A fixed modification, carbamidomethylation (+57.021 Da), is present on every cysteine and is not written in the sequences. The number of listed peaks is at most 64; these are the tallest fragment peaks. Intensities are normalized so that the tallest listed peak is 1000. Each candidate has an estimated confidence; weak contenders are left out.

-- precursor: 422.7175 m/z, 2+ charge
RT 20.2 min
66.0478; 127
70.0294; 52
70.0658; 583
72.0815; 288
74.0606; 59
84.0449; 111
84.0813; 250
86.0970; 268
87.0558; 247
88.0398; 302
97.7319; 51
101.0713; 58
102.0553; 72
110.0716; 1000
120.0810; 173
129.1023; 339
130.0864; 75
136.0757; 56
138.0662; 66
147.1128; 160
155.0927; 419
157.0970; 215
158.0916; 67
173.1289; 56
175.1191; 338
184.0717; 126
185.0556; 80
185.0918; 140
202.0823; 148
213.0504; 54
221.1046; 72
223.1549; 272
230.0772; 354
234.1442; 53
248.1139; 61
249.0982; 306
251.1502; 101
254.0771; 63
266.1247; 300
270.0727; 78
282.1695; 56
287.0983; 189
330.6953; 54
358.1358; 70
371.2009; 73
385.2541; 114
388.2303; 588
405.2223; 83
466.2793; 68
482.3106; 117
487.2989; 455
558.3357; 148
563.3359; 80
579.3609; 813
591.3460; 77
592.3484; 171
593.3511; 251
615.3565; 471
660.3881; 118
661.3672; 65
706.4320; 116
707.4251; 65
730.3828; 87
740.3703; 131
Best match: NDGAVGGVR
Match confidence: very high, 99%
Chemical formula: C33H57N13O13 | Calculated mass: 843.4199 Da | Precursor mass error: +0.7 ppm | Explained intensity: 33% | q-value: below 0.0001
What each peak is: 72.0815 is immonium V | 87.0558 is a1 | 88.0398 is immonium D | 158.0916 is y1-NH3 | 175.1191 is y1 | 202.0823 is a2 | 213.0504 is b2-NH3 | 230.0772 is b2 | 270.0727 is b3-NH3 | 287.0983 is b3 | 358.1358 is b4 | 371.2009 is y4-NH3 | 388.2303 is y4 | 487.2989 is y5 | 558.3357 is y6 | 615.3565 is y7 | 730.3828 is y8
Further peaks fit a co-eluting peptide: HQPPPIR (2+), giving 266.1247 is b2 | 385.2541 is y3 | 482.3106 is y4 | 579.3609 is y5 | 707.4251 is y6

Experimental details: Sample from Mus musculus. Whole brain lysed in RIPA, reduced, alkylated, chloroform/methanol precipitated, LysC/trypsin digested, C18 desalted; nanoLC (nanoACQUITY C18, 180 min gradient) on Q Exactive Plus, data-dependent top-20 HCD, label-free quantification. Experimental condition: material: whole brain; genotype: wild type (Grb2 fl/fl control). Enzyme used for proteolysis: trypsin. Measured on Q Exactive Plus (HCD).